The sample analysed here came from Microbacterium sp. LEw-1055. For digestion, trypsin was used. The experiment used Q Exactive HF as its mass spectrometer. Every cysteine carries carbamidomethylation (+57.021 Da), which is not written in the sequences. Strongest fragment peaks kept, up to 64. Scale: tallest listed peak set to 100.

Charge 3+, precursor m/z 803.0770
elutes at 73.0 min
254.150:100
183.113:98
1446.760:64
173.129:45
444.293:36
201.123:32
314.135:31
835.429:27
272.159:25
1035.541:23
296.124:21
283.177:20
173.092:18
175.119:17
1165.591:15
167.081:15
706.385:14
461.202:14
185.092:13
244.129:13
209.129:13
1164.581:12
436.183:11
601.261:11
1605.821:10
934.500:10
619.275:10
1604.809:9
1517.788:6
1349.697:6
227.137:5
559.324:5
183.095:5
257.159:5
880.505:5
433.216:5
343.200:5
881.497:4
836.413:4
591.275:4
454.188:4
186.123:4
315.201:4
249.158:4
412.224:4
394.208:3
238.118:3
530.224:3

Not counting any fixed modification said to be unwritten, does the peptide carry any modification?
No.

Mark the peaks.
175.119,y1
444.293,y4
559.324,y5
706.385,y6
835.429,y7
934.500,y8
1035.541,y9
1164.581,y10
1349.697,y12
1446.760,y13
1517.788,y14
1604.809,y15
201.123,b2
272.159,b3
343.200,b4
257.159,y2-NH3
183.113,b2-H2O
254.150,b3-H2O
173.129,a2
315.201,a4
167.081,internal-PS-H2O
173.092,internal-TA
185.092,internal-PS
186.123,internal-GK
244.129,internal-TAA
283.177,internal-PGK
296.124,internal-PSE-H2O
314.135,internal-PSE
461.202,internal-PSEF
619.275,internal-PSEFSA
1165.591,y10 isotope
1605.821,y15 isotope

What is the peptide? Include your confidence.
VTAAPSEFSAPGKETVEFDAVVR
Estimated confidence: 99%

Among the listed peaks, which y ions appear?
y1, y4, y5, y6, y7, y8, y9, y10, y12, y13, y14 and y15.

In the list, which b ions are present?
b2, b3 and b4.

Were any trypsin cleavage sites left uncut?
1, on the C-terminal side of K13.